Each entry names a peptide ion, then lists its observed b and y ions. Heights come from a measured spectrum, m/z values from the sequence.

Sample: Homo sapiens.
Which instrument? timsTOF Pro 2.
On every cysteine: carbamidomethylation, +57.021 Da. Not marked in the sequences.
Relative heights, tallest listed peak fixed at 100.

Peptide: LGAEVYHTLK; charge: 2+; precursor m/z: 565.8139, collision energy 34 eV
361.245 85 y3
371.193 68 b4
470.261 40 b5
498.303 100 y4
661.367 98 y5
760.435 40 y6
871.431 49 b8
889.478 68 y7
960.515 16 y8
984.515 62 b9
1017.536 53 y9

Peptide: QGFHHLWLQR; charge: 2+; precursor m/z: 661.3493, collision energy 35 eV
303.178 63 y2
416.262 46 y3
470.215 57 b4
602.341 100 y4
607.274 48 b5
715.425 39 y5
852.484 63 y6
989.543 63 y7
1019.521 49 b8

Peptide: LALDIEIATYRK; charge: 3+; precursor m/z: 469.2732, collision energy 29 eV
185.128 100 b2
413.239 58 b4
497.290 69 y8++
567.325 28 y4
611.346 45 y10++
638.362 41 y5
646.864 67 y11++
655.366 29 b6
751.446 64 y6
880.489 30 y7
993.573 5 y8
1108.600 59 y9

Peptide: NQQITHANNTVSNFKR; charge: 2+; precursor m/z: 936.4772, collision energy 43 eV
371.167 93 b3
851.473 68 y7
907.438 100 b8
1021.481 54 b9
1388.703 58 y12

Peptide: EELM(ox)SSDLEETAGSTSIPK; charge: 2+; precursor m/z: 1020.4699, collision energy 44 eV
244.166 45 y2
444.282 80 y4
689.383 89 y7
693.276 83 b6
760.420 99 y8
808.303 45 b7
861.468 63 y9
921.387 82 b8
990.510 52 y10
1050.430 44 b9
1232.637 51 y12
1280.520 17 b11
1351.557 35 b12
1521.728 100 y15

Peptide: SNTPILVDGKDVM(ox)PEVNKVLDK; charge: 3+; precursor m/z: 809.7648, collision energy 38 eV
474.292 77 y4
594.818 100 y10++
725.419 39 b7
851.938 57 y15++
897.468 51 b9
901.472 45 y16++
958.014 69 y17++
1014.556 49 y18++
1041.594 10 y9
1063.082 43 y19++

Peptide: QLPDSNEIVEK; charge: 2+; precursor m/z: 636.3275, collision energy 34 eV
276.155 61 y2
375.224 35 y3
488.308 32 y4
617.350 42 y5
731.393 34 y6
818.425 26 y7
933.452 36 y8
1030.505 100 y9
1143.589 22 y10

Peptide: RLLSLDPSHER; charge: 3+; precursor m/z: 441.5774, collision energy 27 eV
313.156 77 y5++
383.277 64 b3
441.220 100 y3
470.309 99 b4
528.253 70 y4
583.393 51 b5
625.305 55 y5
698.420 48 b6
940.448 33 y8

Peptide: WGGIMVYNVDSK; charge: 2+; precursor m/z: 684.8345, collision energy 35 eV
301.130 56 b3
349.172 94 y3
448.240 6 y4
562.283 51 y5
644.323 42 b6
725.346 80 y6
807.386 30 b7
824.415 51 y7
955.455 100 y8
1020.497 45 b9
1068.539 33 y9
1125.561 57 y10
1182.582 60 y11

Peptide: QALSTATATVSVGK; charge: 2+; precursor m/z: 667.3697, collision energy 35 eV
303.203 73 y3
313.187 72 b3
390.235 66 y4
590.351 55 y6
661.388 81 y7
673.352 67 b7
744.389 100 b8
762.436 56 y8
833.473 38 y9
934.520 94 y10
1021.552 41 y11
1134.636 39 y12
1205.674 35 y13

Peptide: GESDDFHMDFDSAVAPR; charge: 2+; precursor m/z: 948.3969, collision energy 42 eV
343.209 94 y3
600.346 64 y6
651.226 74 b6
862.442 100 y8
977.469 73 y9